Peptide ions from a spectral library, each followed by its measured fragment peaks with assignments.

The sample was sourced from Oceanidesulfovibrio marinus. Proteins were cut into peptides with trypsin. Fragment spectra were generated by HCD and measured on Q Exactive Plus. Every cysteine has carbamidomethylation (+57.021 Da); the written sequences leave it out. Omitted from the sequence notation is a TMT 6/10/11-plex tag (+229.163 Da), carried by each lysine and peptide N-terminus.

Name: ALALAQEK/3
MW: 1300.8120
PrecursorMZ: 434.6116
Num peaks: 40
101.07 14 Imm-Q
110.07 16
120.08 9
136.08 4
159.09 14
175.12 10
200.10 11 int. AQ
213.09 5
230.17 24 whole tag
241.08 6
244.16 7 y2-H2O++
248.18 6
264.09 8
301.21 8 b1
308.19 22 y3-H2O++
321.11 5
335.68 4
345.20 5
365.24 4
376.27 61 y1
414.29 23 b2
457.33 5 a3
478.79 8
485.33 100 b3
487.30 8 y2-H2O
505.32 55 y2
508.26 5
544.33 7
550.32 5
563.83 4
570.42 6 a4
571.82 6
572.32 8
598.41 79 b4
616.35 26 y3-NH3
621.34 5
633.38 22 y3
669.45 20 b5
704.41 5 y4
709.47 5
Conf.: 99%

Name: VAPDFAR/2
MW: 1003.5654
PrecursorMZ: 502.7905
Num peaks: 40
110.07 15
112.09 8 Imm-R-NH3
115.09 6
116.07 8
120.08 42 Imm-F
133.06 12
149.04 19
158.09 24 y1-NH3
167.06 18
175.12 100 y1
204.10 5
229.13 13 y2-NH3
230.17 54 whole tag
239.09 8
253.09 7
274.19 30
281.05 9
299.06 56
301.24 21 a1
329.24 34 b1
344.98 15
359.03 11
376.20 6 y3-NH3
376.28 10
393.22 95 y3
400.28 33 b2
415.04 18
586.36 12
601.40 6
604.39 6
605.30 10 y5
612.36 89 b4
676.34 18 y6
729.43 8
730.44 20
759.42 21 b5
775.41 7
830.46 9 b6
846.44 18
847.44 30
Conf.: 98%

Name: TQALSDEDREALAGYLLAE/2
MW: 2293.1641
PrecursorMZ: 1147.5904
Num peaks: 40
148.06 7 y1
185.13 10 int. AL
219.10 15 y2
227.18 7 int. LL
230.17 32 whole tag
303.18 26
303.22 9 a1
331.22 32 b1
332.18 7 y3
376.27 10
459.28 27 b2
518.30 7
530.31 24 b3
643.40 26 b4
714.84 9 b11-NH3++
730.43 10 b5
779.90 14 b12++
815.42 17 b13++
843.93 17 b14++
845.45 41 b6
888.41 8
911.46 11
925.46 63 b15++
968.01 11
974.50 11 b7
982.00 100 b16++
1024.55 9
1038.54 99 b17++
1074.06 64 b18++
1083.06 8
1089.52 36 b8
1138.58 36 p-H2O++
1205.65 30 y11
1320.68 8 y12
1406.70 9
1449.72 21 y13
1558.79 8 b12
1651.78 11 y15
1835.89 7 y17
2137.03 9
Conf.: 99%

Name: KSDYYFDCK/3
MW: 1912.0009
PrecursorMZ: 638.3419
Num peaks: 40
169.13 5
220.16 19
220.18 10
230.17 40 whole tag
280.22 4
301.21 6
301.67 5
346.74 6
376.27 31 y1
393.23 18
394.75 7
395.25 100 b3++
433.74 5
476.78 14 b4++
527.33 5
536.31 32 y2
544.31 16
558.31 16 b5++
597.36 8
597.86 11
619.36 16
631.85 11 b6++
632.67 5
651.33 16 y3
689.36 20 b7++
718.43 11
768.43 7
768.94 20
789.49 8 b3
798.40 17 y4
842.43 7
869.93 6
877.51 23
877.94 10
878.02 28
878.43 22
878.94 29
1115.61 4 b5
1124.53 14 y6
1127.70 5
Conf.: 99%